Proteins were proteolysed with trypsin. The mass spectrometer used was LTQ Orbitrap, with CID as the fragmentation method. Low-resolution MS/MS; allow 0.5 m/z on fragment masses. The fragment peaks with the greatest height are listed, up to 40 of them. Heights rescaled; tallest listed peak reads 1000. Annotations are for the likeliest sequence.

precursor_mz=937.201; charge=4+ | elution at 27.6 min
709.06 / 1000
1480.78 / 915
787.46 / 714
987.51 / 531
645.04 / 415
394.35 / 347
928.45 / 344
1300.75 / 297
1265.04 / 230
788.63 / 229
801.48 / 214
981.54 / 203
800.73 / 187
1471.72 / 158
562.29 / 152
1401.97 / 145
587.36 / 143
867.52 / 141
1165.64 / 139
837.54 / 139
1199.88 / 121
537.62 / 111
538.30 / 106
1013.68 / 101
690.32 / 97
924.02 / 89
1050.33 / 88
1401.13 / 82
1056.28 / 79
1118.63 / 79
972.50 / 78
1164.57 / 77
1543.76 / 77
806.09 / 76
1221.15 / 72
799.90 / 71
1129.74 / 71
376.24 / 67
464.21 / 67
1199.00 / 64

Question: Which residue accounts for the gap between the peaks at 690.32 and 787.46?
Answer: Gap 97.14: proline (P), residue mass 97.05.

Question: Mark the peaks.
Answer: y1 (376.24), y3 (562.29), y4 (690.32), y5 (787.46), y5^2 (394.35), y17^2 (981.54), y21^2 (1165.64), b7^2 (537.62), b8^2 (587.36), b9^2 (645.04), b10^2 (709.06), b12^2 (800.73), b15^2 (928.45), b17^2 (1050.33), b19^2 (1164.57), b21^2 (1265.04), b24^2 (1401.13), y17-18^2 (972.50), b7-18 (1056.28), b20-18^2 (1199.00), y5 13C (788.63)

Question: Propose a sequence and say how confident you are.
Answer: {"[TMT6plex]-REESPMDVDQPSPSAQDTQSIASDGTPQGEK[TMT6plex]": 0.99}

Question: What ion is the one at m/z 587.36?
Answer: m/z 587.36 is assigned as b8^2, that is, the first 8 residues (REESPMDV), charge 2+.